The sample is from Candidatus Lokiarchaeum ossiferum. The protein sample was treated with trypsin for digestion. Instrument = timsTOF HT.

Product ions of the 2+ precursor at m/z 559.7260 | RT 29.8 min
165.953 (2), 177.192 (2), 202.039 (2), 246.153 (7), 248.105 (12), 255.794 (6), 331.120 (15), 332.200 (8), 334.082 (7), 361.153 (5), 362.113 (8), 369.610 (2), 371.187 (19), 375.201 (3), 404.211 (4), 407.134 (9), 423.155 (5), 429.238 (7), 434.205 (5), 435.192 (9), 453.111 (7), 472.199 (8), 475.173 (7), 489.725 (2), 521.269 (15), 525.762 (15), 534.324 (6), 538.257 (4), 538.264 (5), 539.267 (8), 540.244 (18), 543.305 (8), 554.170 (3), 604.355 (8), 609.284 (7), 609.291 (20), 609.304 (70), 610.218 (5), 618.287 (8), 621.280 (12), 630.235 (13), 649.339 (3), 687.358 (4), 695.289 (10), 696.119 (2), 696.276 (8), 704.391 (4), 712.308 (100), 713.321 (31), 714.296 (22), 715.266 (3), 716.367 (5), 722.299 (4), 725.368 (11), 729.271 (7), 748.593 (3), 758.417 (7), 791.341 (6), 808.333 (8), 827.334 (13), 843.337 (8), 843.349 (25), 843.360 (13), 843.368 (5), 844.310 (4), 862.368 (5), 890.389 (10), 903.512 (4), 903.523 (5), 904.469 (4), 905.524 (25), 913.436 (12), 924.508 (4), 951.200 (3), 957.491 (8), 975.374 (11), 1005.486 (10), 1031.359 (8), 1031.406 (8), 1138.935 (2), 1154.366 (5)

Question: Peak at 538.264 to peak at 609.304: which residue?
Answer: The step is 71.040; alanine (A) has residue mass 71.037 and matches it.

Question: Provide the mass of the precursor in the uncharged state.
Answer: It comes to 1117.437 Da, via (m/z − 1.00728) × 2.

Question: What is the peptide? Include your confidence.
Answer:
1) SGMMCAYEAR	secure, 99%

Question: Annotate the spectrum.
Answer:
y6 712.308
y5 609.304
y7 843.349
a3 248.105
y6-NH3 695.289
b4 407.134
y9 1031.406
y2 246.153
y4 538.264
y3 375.201

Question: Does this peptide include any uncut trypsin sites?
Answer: No missed sites.

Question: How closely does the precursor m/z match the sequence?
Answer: Calculated m/z: 559.7250; error: +1.8 ppm.